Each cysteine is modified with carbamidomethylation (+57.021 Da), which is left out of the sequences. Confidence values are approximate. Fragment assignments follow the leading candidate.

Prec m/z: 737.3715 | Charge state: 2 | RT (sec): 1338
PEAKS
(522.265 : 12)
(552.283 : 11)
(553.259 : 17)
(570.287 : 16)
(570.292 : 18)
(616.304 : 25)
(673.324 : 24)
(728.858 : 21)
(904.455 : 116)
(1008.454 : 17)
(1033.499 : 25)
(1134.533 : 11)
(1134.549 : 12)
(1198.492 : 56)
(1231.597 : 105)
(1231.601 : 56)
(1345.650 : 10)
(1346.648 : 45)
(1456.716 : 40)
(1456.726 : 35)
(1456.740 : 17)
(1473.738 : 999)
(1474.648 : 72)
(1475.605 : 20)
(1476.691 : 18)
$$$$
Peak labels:
  522.265 y4+
  904.455 y8+
  1033.499 y9+
  1134.549 y10+
  1231.597 y11+
  616.304 y11++
  1345.650 y12+
  673.324 y12++
  570.287 b5+
  552.283 b5-H2O+
  553.259 b5-NH3+
  728.858 parent-NH3++
  1473.738 parent+
Top hit: KNPTEPGVESPYR (0.99)
Modified residues: none
Molecular formula: C64H100N18O22
Precursor error: +1.7 ppm
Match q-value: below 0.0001
Residues the ladder does not order: P6-E9, S10-R13

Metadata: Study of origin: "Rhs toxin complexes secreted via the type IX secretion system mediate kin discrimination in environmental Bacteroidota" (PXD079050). The sample under study is from Chryseobacterium nematophagum. The sample: material: culture supernatant (secreted proteins); time: overnight culture; extract: TCA precipitation. Peptides were generated by digestion with trypsin. Instrument | timsTOF HT.